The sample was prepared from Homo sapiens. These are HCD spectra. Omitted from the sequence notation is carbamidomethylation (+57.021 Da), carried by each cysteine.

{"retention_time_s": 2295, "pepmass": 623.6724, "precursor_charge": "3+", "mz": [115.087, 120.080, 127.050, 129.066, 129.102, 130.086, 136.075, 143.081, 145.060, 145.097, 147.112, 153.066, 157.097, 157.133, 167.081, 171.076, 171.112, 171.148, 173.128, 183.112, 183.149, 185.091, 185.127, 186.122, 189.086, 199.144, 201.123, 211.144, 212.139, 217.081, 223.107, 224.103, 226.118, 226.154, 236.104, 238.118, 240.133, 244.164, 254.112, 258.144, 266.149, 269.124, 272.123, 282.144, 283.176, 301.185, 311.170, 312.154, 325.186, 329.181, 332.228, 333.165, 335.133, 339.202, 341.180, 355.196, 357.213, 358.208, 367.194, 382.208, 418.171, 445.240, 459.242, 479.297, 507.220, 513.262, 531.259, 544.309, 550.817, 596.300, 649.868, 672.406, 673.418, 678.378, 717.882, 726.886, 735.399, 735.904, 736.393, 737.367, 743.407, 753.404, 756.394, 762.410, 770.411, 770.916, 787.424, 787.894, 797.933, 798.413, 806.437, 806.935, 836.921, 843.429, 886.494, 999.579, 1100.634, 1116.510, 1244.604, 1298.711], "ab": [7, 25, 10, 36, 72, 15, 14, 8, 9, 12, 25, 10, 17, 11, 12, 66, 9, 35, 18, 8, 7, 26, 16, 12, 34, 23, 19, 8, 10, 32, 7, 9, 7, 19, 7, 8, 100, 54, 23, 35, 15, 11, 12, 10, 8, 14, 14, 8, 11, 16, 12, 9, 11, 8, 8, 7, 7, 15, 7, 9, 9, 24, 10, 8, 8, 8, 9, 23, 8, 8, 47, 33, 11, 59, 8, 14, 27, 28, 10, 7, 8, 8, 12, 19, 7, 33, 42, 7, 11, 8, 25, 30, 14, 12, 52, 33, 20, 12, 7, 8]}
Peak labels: 115.09 -> AA-CO internal; 127.05 -> b2-H2O; 129.10 -> y1-H2O; 130.09 -> y1-NH3; 143.08 -> AA internal; 145.06 -> b2; 147.11 -> y1; 157.13 -> LA-CO internal; 173.13 -> SL-CO internal; 183.11 -> SL-H2O internal; 185.13 -> LA internal; 201.12 -> SL internal; 226.15 -> y2-H2O; 240.13 -> b3-H2O; 244.16 -> y2; 258.14 -> b3; 269.12 -> NGP internal; 301.19 -> a4; 311.17 -> b4-H2O; 329.18 -> b4; 341.18 -> y3-NH3; 358.21 -> y3; 382.21 -> b5-H2O; 445.24 -> y4; 544.31 -> y5; 550.82 -> y10++; 649.87 -> y12++; 672.41 -> y6; 678.38 -> y13++; 726.89 -> y14-NH3++; 735.40 -> y14++; 735.90 -> y14++ 13C; 762.41 -> y15-NH3++; 770.92 -> y15++; 787.42 -> y7; 806.44 -> y16++; 806.94 -> y16++ 13C; 886.49 -> y8; 999.58 -> y9; 1100.63 -> y10
Ranked matches:
1. GSLAANGPTTLVDKVSNPK (prob. 99%)
Modifications: none; Molecular formula: C80H137N23O28; Monoisotopic mass: 1868.0003 Da; Error: -2.7 ppm; Explained intensity: 57%; Protein's organism: Homo sapiens; Observed mass: 1867.995 Da; Residues whose order the peaks leave open: G1-S2, P8-T9